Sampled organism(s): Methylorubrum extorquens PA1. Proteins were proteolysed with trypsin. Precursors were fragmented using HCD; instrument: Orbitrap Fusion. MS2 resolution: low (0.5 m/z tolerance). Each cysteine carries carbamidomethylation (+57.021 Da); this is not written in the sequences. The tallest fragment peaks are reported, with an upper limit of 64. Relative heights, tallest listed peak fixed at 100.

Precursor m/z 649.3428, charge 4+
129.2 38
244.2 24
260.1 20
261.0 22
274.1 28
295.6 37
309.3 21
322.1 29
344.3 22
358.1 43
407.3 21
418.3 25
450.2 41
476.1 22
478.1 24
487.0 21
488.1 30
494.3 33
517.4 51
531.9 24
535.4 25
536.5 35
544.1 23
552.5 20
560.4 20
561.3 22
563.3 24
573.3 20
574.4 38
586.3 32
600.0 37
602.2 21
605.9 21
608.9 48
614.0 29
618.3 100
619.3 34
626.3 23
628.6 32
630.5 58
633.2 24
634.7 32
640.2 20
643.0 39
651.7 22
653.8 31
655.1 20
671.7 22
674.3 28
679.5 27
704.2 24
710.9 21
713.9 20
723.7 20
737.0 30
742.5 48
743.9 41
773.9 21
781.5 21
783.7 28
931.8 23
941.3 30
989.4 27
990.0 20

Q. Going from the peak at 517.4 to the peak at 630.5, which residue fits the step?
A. Measured gap 113.1 versus residue mass 113.1: a match to leucine or isoleucine (L/I).

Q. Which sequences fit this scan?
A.
1. AIHQPAPPYTDQSTESQILVTGIK (99%)

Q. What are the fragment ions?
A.
y1-H2O	129.2
y2	260.1
b5(2+)	274.1
b3	322.1
y4	418.3
b4	450.2
y5	517.4
b6	618.3
b6 iso1	619.3
y6	630.5
b13(2+)	704.2
y18(2+)	989.4

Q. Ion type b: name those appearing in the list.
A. b3, b4, b5, b6 and b13.

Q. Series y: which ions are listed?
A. y2, y4, y5, y6 and y18.